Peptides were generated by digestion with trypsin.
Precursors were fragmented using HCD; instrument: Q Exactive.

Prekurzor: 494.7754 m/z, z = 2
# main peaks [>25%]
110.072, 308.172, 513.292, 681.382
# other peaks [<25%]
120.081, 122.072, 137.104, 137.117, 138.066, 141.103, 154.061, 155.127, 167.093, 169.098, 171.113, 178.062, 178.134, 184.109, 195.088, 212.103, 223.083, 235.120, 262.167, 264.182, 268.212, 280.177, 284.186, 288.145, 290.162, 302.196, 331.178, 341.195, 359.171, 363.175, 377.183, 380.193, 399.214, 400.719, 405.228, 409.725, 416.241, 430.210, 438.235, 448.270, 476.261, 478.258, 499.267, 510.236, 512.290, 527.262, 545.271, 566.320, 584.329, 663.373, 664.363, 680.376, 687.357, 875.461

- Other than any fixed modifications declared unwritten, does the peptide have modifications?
  Yes, list a heavy SILAC label on K9.

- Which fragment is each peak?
  110.072 imm. H, 120.081 imm. F, 137.117 y1-H2O, 141.103 internal PA-CO, 155.127 y1, 167.093 internal GH-CO, 169.098 internal PA, 171.113 b2, 184.109 internal PN-CO, 195.088 internal GH, 212.103 internal PN, 235.120 internal HP, 280.177 a3, 284.186 y2-H2O, 290.162 b3-H2O, 302.196 y2, 308.172 b3, 341.195 y6^2, 359.171 internal PNF, 363.175 internal GHPA, 380.193 internal PAPN, 399.214 y3-NH3, 405.228 b4, 409.725 y7^2, 416.241 y3, 430.210 internal APNF, 438.235 y8^2, 448.270 a5, 476.261 b5, 513.292 y4, 527.262 internal PAPNF, 584.329 y5, 681.382 y6, 687.357 b7, 875.461 y8

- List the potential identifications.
  IGHPAPNFK(+8)
Confidence: 99%